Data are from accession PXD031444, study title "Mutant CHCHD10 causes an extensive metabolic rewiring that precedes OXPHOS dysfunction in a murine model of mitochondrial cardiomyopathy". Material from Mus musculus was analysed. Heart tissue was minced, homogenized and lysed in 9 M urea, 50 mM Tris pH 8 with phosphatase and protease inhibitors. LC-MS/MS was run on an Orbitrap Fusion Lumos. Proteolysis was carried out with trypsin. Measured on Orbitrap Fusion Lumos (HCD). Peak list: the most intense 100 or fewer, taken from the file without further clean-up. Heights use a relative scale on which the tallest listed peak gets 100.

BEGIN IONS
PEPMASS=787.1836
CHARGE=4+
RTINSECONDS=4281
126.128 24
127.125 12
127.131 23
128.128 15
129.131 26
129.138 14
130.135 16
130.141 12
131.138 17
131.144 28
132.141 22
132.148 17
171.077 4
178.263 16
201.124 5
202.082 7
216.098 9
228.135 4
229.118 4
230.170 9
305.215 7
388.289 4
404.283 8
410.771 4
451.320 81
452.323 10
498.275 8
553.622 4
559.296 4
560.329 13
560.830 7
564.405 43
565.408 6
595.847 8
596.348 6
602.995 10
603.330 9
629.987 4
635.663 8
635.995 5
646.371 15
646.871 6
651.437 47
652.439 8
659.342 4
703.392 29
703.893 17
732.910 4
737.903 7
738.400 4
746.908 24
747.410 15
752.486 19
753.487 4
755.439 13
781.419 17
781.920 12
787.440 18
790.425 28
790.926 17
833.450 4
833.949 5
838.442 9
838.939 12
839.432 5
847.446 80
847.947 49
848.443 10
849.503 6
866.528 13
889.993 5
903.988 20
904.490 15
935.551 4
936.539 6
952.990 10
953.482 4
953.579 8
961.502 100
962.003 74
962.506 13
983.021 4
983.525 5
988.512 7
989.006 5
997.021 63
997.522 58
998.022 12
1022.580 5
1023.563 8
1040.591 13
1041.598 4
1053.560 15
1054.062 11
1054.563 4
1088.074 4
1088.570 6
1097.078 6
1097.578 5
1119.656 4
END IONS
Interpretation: [+304.2071]-VLFRPSDATNSSNLDALSSNTSLK[+304.2071] (0.99)
Mods: a TMTpro tag on the N-terminus and a TMTpro tag on K24; Error: +4.5 ppm; Share of listed intensity explained: 89%; From protein: ER membrane protein complex subunit 5 (Mmgt1, Q8K273); Order taken from the database: L2-R4, P5-D7
Annotation:
y1: 451.32
y2: 564.41
y3: 651.44
y4: 752.49
y5: 866.53
y7: 1040.59
b1: 404.28
b4++: 410.77
b7: 1119.66
b7++: 560.33
b8++: 595.85
b9++: 646.37
b10++: 703.39
b11++: 746.91
b12++: 790.43
b13++: 847.45
b14++: 903.99
b15++: 961.50
b16++: 997.02
b17++: 1053.56
b18++: 1097.08
y5-NH3: 849.50
y6-H2O: 935.55
y6-NH3: 936.54
y7-H2O: 1022.58
y7-NH3: 1023.56
b11-H2O++: 737.90
b12-H2O++: 781.42
b13-H2O++: 838.44
b13-NH3++: 838.94
b15-NH3++: 952.99
b16-NH3++: 988.51
b18-H2O++: 1088.07
b18-NH3++: 1088.57
internal LS: 201.12
internal NS: 202.08
internal TN: 216.10
internal NL: 228.14
internal LD: 229.12
intact tag: 305.22
reporter ion: 126.13
reporter ion: 127.13
reporter ion: 127.13
reporter ion: 128.13
reporter ion: 129.13
reporter ion: 129.14
reporter ion: 130.14
reporter ion: 130.14
reporter ion: 131.14
reporter ion: 131.14
reporter ion: 132.14
reporter ion: 132.15
y1 13C: 452.32
b7++ 13C: 560.83
y2 13C: 565.41
b8++ 13C: 596.35
b9++ 13C: 646.87
y3 13C: 652.44
b10++ 13C: 703.89
b11-H2O++ 13C: 738.40
b11++ 13C: 747.41
y4 13C: 753.49
b12-H2O++ 13C: 781.92
b12++ 13C: 790.93
b13++ 13C: 847.95
b13++ 13C2: 848.44
b14++ 13C: 904.49
b15++ 13C: 962.00
b15++ 13C2: 962.51
b16-NH3++ 13C: 989.01
b16++ 13C: 997.52
b16++ 13C2: 998.02
y7 13C: 1041.60
b17++ 13C: 1054.06
b17++ 13C2: 1054.56
b18++ 13C: 1097.58